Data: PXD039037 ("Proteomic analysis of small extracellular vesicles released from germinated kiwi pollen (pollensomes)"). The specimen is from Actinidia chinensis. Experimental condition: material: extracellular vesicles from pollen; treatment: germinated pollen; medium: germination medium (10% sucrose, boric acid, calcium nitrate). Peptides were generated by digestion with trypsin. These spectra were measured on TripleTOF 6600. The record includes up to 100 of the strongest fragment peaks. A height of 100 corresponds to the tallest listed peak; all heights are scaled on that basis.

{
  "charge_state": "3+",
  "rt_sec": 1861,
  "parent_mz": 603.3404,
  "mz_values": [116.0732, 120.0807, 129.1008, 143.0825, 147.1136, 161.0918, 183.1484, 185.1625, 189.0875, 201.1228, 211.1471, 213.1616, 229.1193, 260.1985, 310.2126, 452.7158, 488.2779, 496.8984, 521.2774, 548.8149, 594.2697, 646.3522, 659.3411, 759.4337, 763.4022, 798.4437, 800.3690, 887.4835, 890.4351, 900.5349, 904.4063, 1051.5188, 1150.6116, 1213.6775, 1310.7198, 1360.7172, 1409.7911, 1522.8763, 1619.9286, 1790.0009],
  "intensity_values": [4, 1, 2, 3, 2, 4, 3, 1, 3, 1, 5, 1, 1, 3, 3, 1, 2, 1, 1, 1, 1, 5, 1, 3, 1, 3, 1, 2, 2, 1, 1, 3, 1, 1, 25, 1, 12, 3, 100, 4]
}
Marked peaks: y14 1619.9286, y11 1310.7198, y12 1409.7911, a2 161.0918, b2 189.0875, PLV internal 310.2126, y13 1522.8763, y2 260.1985, y1 147.1136, y10 1213.6775, LV internal 213.1616, y7 900.5349
Leading candidate: STPLVPNQAHYNIILK - 0.99
Calculated monoisotopic mass: 1806.9992 Da; Intensity explained: 74%; Cleavages seen: 8 of 15; Stretches of unproven order: S1-T2, N7-A9, H10-I14